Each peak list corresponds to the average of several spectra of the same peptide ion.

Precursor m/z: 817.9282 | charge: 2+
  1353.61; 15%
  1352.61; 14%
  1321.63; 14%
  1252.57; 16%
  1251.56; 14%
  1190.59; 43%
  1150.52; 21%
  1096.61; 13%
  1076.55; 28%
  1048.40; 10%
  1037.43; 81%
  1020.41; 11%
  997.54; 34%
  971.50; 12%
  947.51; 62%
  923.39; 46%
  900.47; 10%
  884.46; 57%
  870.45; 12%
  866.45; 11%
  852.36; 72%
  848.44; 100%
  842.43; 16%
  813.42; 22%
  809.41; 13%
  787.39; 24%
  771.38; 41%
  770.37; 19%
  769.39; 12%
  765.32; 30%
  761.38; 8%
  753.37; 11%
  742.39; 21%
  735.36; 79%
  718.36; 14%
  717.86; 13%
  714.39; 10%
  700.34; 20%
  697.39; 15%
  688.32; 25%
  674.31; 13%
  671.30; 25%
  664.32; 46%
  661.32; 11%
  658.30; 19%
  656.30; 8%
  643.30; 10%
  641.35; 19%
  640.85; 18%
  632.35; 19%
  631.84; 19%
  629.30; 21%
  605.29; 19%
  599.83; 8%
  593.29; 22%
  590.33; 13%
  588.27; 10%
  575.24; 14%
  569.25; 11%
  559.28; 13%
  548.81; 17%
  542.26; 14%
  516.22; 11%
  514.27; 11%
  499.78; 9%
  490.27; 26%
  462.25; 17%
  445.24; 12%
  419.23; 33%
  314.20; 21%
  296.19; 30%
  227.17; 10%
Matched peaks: 462.25 -> y4; 593.29 -> y5 +M; 664.32 -> y6 +A; 735.36 -> y7 +A; 848.44 -> y8 +L; 947.51 -> y9 +V; 1076.55 -> y10 +E; 1190.59 -> y11 +N; 1321.63 -> y12 +M; 661.32 -> y12^2; 717.86 -> y13^2 +L; 761.38 -> y14^2 +S; 314.20 -> b3 +ISL; 445.24 -> b4 +M; 559.28 -> b5 +N; 688.32 -> b6 +E; 787.39 -> b7 +V; 900.47 -> b8 +L; 971.50 -> b9 +A; 296.19 -> b3-H2O; 542.26 -> b5-NH3; 671.30 -> b6-NH3; 769.39 -> b7-H2O; 770.37 -> b7-NH3; 809.41 -> precursor-NH3^2; 718.36 -> y13^2 M+1
Candidate: ISLMNEVLAAMDTVK [99%]
Modified residues: none; Theoretical neutral mass: 1633.8419 Da; Share of listed intensity explained: 42%; Cleavages seen: 11 of 14

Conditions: Species of origin: Zea mays. Fragmentation type: CID.